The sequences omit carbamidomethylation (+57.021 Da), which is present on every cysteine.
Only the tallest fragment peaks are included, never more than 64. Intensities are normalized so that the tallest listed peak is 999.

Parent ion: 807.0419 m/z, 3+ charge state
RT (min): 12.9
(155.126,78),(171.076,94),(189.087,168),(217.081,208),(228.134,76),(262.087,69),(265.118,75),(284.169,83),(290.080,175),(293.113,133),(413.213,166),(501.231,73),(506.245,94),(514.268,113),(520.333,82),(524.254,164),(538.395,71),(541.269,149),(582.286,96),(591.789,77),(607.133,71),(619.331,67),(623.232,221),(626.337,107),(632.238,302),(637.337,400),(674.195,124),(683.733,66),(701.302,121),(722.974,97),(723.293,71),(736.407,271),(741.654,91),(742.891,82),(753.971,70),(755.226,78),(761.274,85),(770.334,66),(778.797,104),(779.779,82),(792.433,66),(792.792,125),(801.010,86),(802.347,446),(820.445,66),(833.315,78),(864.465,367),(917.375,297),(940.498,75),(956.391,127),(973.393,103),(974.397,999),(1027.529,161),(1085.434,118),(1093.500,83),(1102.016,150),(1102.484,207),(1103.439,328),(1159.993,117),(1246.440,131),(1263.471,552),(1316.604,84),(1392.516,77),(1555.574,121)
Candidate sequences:
1) EYGDTGEIWFGEESM[+15.9949]NRLIR isolated at M+1 (very low, 30%)
Precursor neutral mass: 2418.104 Da (M+1 peak)
Matched peaks: y9^2 at 582.286 | b2 at 293.113 | b6 at 623.232 | a2 at 265.118

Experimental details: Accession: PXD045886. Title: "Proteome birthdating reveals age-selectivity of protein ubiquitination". Sample species: Homo sapiens. Cell lysis in urea, trypsin or Lys-C digestion (S-Trap), optional Ke-GG antibody enrichment of ubiquitin remnant peptides or high-pH StageTip fractionation; nanoLC C18 120 min gradient on Orbitrap Fusion Lumos, DDA with 500K MS1 for NeuCode quantification. Sample details: treatment: vehicle (DMSO). Digested with trypsin. For these measurements the instrument was Orbitrap Fusion Lumos and fragmentation was done by HCD.